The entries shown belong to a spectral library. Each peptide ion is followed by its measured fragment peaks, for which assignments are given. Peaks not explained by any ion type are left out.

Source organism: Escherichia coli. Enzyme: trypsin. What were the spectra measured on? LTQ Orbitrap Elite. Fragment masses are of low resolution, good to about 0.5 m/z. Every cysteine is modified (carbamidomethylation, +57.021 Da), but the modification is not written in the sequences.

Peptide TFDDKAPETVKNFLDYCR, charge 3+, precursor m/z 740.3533
498.1 , 92 y3
499.2 , 21 y3+i
607.2 , 23 b5
607.7 , 15 y9(2+) or b11-H2O(2+)
658.3 , 37 y10(2+)
674.0 , 21 b12(2+)
678.1 , 50 b6
723.0 , 45 y11(2+)
726.5 , 42 y5
771.6 , 87 y12(2+)
806.9 , 24 y13(2+)
861.4 , 68 b15(2+)
870.9 , 44 y14(2+)
873.3 , 41 y6
904.2 , 37 b8
928.5 , 43 y15(2+)
986.0 , 44 y16(2+)
987.3 , 100 y7
1232.6 , 16 b11
ID confidence: almost certain, 99%

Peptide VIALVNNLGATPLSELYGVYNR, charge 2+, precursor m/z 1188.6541
452.1 , 21 y3
551.4 , 15 y4
608.3 , 72 y5
609.1 , 37 y5+i
707.3 , 11 b7-NH3
724.2 , 37 b7
820.3 , 19 b8-NH3
866.4 , 37 y7-H2O
884.2 , 50 y7 or y16(2+)
940.9 , 18 y17(2+)
965.3 , 14 b10
990.6 , 17 y18(2+)
1048.5 , 15 b11-H2O
1049.7 , 9 b11-H2O+i
1066.7 , 56 b11
1067.6 , 12 b11+i
1100.3 , 42 y9
1101.3 , 17 y9+i
1259.7 , 27 b13-NH3
1260.5 , 14 b13-NH3+i
1310.6 , 100 y11
1311.6 , 78 y11+i
1346.8 , 19 b14-NH3
1411.6 , 78 y12
1412.6 , 45 y12+i
1482.8 , 51 y13
1492.8 , 67 b15
1521.7 , 24 y14-H2O
1539.5 , 74 y14
1540.4 , 44 y14+i
1652.6 , 8 y15
1906.9 , 15 b19-H2O
1924.9 , 13 b19
ID confidence: almost certain, 99%

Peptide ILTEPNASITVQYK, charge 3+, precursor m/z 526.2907
227.1 , 15 b2
310.1 , 25 y2
438.3 , 28 y3
461.2 , 60 b9-H2O(2+)
470.3 , 28 b9(2+)
537.3 , 22 y4
638.3 , 100 y5
716.3 , 51 b13(2+)
739.5 , 11 b7
751.4 , 20 y6
826.4 , 19 b8
838.4 , 10 y7
922.6 , 11 b9-NH3
ID confidence: almost certain, 99%

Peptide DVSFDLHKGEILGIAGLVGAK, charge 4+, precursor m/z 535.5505
215.2 , 4 b2
244.3 , 9 y5(2+)
275.1 , 17 y3
374.2 , 15 y4
487.3 , 9 y5
544.4 , 50 y6
545.4 , 17 y6+i
615.5 , 57 y7
616.5 , 19 y7+i
642.6 , 49 y19(3+)
706.4 , 46 b13(2+)
763.0 , 100 b14(2+)
785.5 , 12 y9
826.9 , 18 b16(2+)
883.9 , 9 b17(2+)
ID confidence: almost certain, 99%